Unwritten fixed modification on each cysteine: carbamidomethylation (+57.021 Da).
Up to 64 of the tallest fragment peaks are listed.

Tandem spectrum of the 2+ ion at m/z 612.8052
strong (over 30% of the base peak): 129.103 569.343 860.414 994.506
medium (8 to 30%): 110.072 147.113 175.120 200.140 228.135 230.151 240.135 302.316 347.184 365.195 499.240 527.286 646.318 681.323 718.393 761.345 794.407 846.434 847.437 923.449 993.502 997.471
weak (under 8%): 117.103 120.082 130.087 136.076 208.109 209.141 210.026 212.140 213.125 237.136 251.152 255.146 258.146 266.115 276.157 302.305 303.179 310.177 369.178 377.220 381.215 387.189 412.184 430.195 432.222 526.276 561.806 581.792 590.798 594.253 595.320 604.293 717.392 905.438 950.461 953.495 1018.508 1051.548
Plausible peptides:
1) NLHVDVDEQR	0.99
Calculated mass: 1223.5895 Da | Precursor mass error: +5.2 ppm | Matched intensity: 26% | Bond coverage: 7 of 9 | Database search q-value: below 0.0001 | From protein: Polyadenylate-binding protein (PABPC1L, E1BNB4) | Location: 197-206 | Precursor neutral mass: 1223.596 Da
What each peak is: 860.41 y7, 761.35 y6, 499.24 y8++, 110.07 imm. H, 365.20 b3, 997.47 y8, 200.14 a2, 347.18 b3-H2O, 228.14 b2, 175.12 y1, 646.32 y5, 303.18 y2, 432.22 y3, 604.29 precursor-NH3++

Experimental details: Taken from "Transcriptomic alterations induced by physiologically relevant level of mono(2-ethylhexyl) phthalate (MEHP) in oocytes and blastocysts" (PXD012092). The sample comes from Bos taurus. The study tests whether a physiologically relevant residual level of MEHP (20 nM) during in vitro maturation of bovine oocytes alters the oocytes and the blastocysts derived from them. The oocytes were matured with or without MEHP for 22 h, and a feasibility proteomic comparison was made on pools of 200 mature oocytes per group (control and MEHP). Recorded for this sample: material: in vitro matured oocytes (pool of 200). Digestion protease: trypsin. Instrument of acquisition: Q Exactive.